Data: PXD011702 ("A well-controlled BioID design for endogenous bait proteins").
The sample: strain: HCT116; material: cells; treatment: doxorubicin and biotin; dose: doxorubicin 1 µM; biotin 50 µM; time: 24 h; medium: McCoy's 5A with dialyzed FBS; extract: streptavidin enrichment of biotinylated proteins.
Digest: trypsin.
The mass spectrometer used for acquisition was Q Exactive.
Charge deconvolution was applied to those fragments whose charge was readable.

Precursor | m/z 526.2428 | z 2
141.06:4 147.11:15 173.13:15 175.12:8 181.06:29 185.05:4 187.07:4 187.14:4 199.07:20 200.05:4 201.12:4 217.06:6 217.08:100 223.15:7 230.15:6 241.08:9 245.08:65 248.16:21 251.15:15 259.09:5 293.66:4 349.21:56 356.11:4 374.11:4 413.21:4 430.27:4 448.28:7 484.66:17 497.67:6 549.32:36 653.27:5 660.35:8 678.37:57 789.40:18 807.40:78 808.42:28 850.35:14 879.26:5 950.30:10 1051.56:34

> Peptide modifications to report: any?
Modifications to report: none.

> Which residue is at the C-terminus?
Lysine (K).

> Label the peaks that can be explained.
217.08 a2, 807.40 y7, 245.08 b2, 678.37 y6, 349.21 y3, 549.32 y5, 248.16 y2, 789.40 y7-18, 147.11 y1, 173.13 int TV-28, 241.08 int EE-18, 660.35 y6-18, 448.28 y4, 230.15 y2-18, 259.09 int EE, 374.11 b3, 430.27 y4-18, 356.11 b3-18, 201.12 int TV

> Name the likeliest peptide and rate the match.
DEEETVTTK (0.99)

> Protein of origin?
Clathrin interactor 1 (CLINT1, Q14677), residues 252 to 260.